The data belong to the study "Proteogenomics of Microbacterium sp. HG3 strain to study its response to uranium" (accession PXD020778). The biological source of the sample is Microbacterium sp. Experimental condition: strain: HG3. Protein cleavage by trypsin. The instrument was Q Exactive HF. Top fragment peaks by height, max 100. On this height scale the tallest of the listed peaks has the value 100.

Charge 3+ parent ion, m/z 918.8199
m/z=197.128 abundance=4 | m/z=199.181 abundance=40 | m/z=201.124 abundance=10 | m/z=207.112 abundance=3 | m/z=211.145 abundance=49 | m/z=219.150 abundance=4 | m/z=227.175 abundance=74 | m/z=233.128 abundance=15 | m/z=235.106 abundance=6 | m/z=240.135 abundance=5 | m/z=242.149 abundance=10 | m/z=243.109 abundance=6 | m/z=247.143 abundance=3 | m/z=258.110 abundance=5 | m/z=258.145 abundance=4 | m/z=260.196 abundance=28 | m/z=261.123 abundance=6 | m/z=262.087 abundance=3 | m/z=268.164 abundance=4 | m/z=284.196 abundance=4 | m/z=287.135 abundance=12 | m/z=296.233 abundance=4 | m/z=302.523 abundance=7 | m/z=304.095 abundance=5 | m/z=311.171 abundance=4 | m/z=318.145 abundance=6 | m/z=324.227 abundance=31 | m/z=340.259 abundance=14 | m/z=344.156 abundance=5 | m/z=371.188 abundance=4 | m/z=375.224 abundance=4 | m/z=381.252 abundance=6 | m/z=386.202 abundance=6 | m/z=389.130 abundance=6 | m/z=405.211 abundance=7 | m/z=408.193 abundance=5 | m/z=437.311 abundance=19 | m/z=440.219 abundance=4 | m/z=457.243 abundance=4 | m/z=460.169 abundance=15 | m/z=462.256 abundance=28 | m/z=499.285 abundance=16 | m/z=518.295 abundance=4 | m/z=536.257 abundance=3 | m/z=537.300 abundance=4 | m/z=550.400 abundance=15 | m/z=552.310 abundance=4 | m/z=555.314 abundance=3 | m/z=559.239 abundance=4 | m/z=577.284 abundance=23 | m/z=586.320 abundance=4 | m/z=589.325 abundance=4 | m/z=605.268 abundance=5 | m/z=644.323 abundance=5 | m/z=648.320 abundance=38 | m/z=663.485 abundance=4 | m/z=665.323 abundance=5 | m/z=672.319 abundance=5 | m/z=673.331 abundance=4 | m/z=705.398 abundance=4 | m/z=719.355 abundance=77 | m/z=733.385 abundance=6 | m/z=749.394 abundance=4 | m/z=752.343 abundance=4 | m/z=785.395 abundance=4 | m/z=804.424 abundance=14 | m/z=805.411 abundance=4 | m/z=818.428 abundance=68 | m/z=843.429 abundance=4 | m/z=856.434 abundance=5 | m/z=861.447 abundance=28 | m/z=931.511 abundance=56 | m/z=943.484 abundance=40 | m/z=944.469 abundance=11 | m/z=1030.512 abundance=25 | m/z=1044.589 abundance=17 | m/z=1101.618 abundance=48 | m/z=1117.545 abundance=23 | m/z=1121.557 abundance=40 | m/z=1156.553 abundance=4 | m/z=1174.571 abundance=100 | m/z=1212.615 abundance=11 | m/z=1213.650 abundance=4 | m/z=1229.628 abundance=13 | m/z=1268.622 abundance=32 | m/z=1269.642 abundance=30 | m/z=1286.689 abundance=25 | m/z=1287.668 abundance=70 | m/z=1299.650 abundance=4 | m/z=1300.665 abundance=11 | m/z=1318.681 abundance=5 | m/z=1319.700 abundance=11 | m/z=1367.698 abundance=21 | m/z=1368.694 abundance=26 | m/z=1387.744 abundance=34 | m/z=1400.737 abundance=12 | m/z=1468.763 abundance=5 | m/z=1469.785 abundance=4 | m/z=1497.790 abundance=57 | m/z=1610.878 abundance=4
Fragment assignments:
- 260.196: y2
- 375.224: y3
- 462.256: y4
- 577.284: y5
- 648.320: y6
- 719.355: y7
- 818.428: y8
- 931.511: y9
- 1044.589: y10
- 1101.618: y11
- 1286.689: y13
- 1387.744: y14
- 258.145: b2
- 386.202: b3
- 499.285: b4
- 586.320: b5
- 733.385: b6
- 804.424: b7
- 861.447: b8
- 1121.557: b10
- 1268.622: b11
- 1367.698: b12
- 1468.763: b13
- 1469.785: y15-NH3
- 240.135: b2-H2O
- 843.429: b8-H2O
- 242.149: int VAA
- 243.109: int GQG
- 258.110: int AAD
- 284.196: int GLL
- 287.135: int TGQ
- 318.145: int GPY
- 344.156: int TGQG
- 389.130: int ADSD
- 408.193: int PYF
- 1368.694: b12 M+1
Putative peptide: KEQISFAGPYFVTGQGLLVAADSDIK
Certainty: confident, 99%
Other contenders: none
Mods: none | Formula: C126H196N30O39 | Precursor error: +3.7 ppm | Matched intensity: 45% | Bonds covered: 21 of 25
Probably mixed in: LILPILGSSPEQAITER [z=2] - b2 227.175, b3 340.259, y3 405.211, b4 437.311, y4 518.295, b5 550.400, y8 943.484, y9 1030.512, y10 1117.545, y11 1174.571, y13 1400.737, y14 1497.790, y15 1610.878